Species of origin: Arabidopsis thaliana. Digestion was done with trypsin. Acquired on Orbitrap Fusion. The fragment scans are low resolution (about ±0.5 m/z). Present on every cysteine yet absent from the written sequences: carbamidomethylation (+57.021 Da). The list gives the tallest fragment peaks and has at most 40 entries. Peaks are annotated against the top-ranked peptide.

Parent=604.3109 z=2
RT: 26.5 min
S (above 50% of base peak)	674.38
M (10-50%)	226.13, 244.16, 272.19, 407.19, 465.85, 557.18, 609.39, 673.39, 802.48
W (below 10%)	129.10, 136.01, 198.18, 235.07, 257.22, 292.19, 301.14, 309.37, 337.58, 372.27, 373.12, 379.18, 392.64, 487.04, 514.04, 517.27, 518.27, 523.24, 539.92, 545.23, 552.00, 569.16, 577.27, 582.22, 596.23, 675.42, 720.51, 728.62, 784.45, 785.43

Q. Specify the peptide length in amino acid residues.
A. 11 residues long.

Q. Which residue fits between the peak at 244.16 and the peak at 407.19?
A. The match is tyrosine (Y): gap 163.03, residue mass 163.06.

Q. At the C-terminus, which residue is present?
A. Lysine (K).

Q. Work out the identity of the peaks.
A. 301.14 is y3 +PGK, 673.39 is y6 +PM[Oxidation]K, 244.16 is b3 +ATA, 407.19 is b4 +Y, 129.10 is y1-H2O, 784.45 is y7-NH3, 226.13 is b3-H2O, 517.27 is b5-H2O, 379.18 is a4, 136.01 is Y immonium

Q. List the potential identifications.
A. ATAYQPM[Oxidation]KPGK
Confidence in the match: secure, 99%
Other candidates: -